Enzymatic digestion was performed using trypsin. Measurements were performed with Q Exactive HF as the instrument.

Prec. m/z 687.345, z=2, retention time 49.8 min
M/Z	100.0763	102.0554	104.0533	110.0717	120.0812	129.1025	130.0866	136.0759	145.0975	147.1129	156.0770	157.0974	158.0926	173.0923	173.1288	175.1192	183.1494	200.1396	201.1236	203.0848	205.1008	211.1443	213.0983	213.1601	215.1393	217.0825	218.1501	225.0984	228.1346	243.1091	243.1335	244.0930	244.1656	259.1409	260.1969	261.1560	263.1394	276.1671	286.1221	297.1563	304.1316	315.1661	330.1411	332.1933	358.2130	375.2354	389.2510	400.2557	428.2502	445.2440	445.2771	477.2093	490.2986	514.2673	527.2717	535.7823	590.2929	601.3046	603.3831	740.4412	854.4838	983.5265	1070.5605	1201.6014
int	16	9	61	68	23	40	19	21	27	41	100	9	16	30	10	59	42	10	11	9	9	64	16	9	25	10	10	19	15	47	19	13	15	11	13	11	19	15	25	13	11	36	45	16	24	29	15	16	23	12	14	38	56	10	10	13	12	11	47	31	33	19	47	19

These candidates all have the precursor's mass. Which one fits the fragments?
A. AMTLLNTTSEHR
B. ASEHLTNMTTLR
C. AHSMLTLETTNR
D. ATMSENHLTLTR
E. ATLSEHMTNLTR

Answer D: ATMSENHLTLTR.

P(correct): 99%
Explained peaks:
102.0554	imm(E)
104.0533	imm(M)
110.0717	imm(H)
145.0975	a2
158.0926	y1-NH3
173.0923	b2
175.1192	y1
259.1409	y2-NH3
276.1671	y2
286.1221	b3-H2O
304.1316	b3
389.2510	y3
490.2986	y4
527.2717	y9-NH3²⁺
535.7823	y9²⁺
601.3046	y10²⁺
603.3831	y5
740.4412	y6
854.4838	y7
983.5265	y8
1070.5605	y9
1201.6014	y10